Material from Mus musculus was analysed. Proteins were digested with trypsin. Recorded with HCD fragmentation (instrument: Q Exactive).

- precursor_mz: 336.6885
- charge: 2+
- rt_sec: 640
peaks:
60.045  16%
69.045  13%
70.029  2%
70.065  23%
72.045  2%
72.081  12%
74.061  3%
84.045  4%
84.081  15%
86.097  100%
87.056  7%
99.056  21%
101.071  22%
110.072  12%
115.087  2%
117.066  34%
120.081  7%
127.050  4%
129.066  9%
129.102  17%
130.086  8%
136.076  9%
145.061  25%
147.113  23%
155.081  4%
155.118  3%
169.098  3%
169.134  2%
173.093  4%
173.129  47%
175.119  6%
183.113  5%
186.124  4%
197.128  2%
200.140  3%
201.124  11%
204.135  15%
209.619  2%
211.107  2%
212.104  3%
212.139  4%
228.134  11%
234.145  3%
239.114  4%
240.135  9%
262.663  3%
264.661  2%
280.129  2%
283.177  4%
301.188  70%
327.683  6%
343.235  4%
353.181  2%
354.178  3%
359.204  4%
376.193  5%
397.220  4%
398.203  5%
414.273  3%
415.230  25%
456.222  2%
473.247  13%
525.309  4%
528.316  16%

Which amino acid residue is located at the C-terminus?
The residue is lysine (K).

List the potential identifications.
1. GSLNPGK - 0.99

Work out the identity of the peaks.
147.113 y(1)
204.135 y(2)
301.188 y(3)
415.230 y(4)
528.316 y(5)
264.661 y(5)++
145.061 b(2)
129.102 y(1)-H2O
130.086 y(1)-NH3
186.124 y(2)-H2O
283.177 y(3)-H2O
397.220 y(4)-H2O
398.203 y(4)-NH3
127.050 b(2)-H2O
240.135 b(3)-H2O
354.178 b(4)-H2O
117.066 a(2)
327.683 parent-H2O++
155.081 internal PG
173.129 internal SL-CO
183.113 internal SL-H2O
200.140 internal LN-CO
201.124 internal SL
212.104 internal NP
228.134 internal LN
60.045 immonium S
70.065 immonium P
84.081 immonium K-NH3
86.097 immonium L/I
87.056 immonium N

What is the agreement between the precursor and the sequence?
The calculated m/z is 336.6874, so the error is +3.3 ppm.